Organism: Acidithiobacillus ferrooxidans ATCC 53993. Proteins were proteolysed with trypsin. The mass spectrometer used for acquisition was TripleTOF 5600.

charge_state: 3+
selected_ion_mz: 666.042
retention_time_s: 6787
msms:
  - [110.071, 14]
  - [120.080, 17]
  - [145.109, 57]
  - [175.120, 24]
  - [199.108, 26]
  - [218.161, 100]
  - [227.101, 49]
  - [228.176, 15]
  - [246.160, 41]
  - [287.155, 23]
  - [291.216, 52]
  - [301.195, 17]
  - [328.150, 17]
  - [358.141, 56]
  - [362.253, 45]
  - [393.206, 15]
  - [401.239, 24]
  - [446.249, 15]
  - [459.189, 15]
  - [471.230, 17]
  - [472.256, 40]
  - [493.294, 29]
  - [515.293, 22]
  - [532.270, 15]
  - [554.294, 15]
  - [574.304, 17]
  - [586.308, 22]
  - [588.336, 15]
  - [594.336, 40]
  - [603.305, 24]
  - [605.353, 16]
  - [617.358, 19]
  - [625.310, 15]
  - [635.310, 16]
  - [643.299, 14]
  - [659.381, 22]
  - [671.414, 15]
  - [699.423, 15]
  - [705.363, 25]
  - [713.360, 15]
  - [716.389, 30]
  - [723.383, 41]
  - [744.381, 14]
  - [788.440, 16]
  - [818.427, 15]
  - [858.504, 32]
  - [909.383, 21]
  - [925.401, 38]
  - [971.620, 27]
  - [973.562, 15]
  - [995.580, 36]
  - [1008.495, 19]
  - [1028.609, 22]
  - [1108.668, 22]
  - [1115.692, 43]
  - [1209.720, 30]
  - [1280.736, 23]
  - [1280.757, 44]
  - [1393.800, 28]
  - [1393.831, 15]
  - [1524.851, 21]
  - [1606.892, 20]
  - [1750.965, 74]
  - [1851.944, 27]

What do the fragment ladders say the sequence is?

The precursor, m/z 666.042 with charge state 3+, has neutral mass 1995.104 Da.

y ladder (C-terminus first), start = water + proton (19.018):
y1 291.216: +272.198 = K(+144.10)
y2 362.253: +71.037 = A
y3 493.294: +131.041 = M
y4 594.336: +101.042 = T
y5 723.383: +129.047 = E
y6 995.580: +272.197 = K(+144.10)
y7 1108.668: +113.088 = L/I
y8 1209.720: +101.052 = T
y9 1280.757: +71.037 = A
y10 1393.831: +113.074 = L/I
y(n) 1750.965: +357.134 = residues left unassigned
Remaining mass between the last y ion and MH+: 245.15 = T with the terminal +144.10

b-ion ladder, read starting at the N-terminus, from a single proton (1.007):
b1 246.160: +245.153 = T with the terminal +144.10
b3 472.256: +226.096 = a gap consistent with E + P
b5 716.389: +244.133 = a gap consistent with F + P, or L/I + M

Given the precursor mass, the b ion at 472.256 and the y ion at 1393.831 break bonds that are 131.03 apart: M

Putting the steps together: (itraq4)-T<226.096>MLATLK(itraq4)ETMAK(itraq4). This is not a full sequence. L is written for L/I.

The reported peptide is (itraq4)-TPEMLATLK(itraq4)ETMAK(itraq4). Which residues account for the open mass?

226.096: PE, 226.095 by calculation
Peptide mass: 1995.111 Da (calculated).

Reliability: 99%
Ions assigned:
218.161 → a1
1750.965 → y13
145.109 → intact tag
358.141 → internal-PEM
291.216 → y1
227.101 → internal-PE
362.253 → y2
1280.757 → y9
246.160 → b1
723.383 → y5
472.256 → b3
594.336 → y4
995.580 → y6
1209.720 → y8
716.389 → b5
493.294 → y3
199.108 → internal-PE-CO
705.363 → y5-H2O
1108.668 → y7
1524.851 → y11
471.230 → internal-PEML
605.353 → y8^2+
1393.831 → y10